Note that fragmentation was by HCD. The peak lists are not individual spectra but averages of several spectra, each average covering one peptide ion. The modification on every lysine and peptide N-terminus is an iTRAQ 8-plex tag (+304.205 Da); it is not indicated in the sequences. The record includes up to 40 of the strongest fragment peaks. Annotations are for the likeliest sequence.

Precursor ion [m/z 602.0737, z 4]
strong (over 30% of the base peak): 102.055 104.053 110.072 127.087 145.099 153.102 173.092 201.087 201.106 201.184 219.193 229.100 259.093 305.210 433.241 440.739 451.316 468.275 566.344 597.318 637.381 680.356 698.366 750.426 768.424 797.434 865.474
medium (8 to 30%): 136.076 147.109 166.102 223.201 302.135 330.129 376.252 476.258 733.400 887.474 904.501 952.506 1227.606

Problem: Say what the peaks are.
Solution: 451.316 (y1), 566.344 (y2), 637.381 (y3), 768.424 (y4), 865.474 (y5), 433.241 (y5^2+), 952.506 (y6), 468.275 (b1), 597.318 (b2), 698.366 (b3), 797.434 (b4), 1227.606 (b8), 680.356 (b3-H2O), 145.099 (internal TA-CO), 173.092 (internal TA), 201.087 (internal AE), 201.106 (internal PM-CO), 229.100 (internal PM), 259.093 (internal EE), 302.135 (internal TAE), 330.129 (internal AEE), 102.055 (immonium E), 104.053 (immonium M), 136.076 (immonium Y), 305.210 (whole tag)

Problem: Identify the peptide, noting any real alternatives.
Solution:
1. YETVTAEELLSPMADK (prob. 99%)

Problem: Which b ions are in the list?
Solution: b1, b2, b3, b4 and b8.

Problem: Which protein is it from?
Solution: Respiratory nitrate reductase 1 alpha chain (narG, P09152), residues 621 to 636.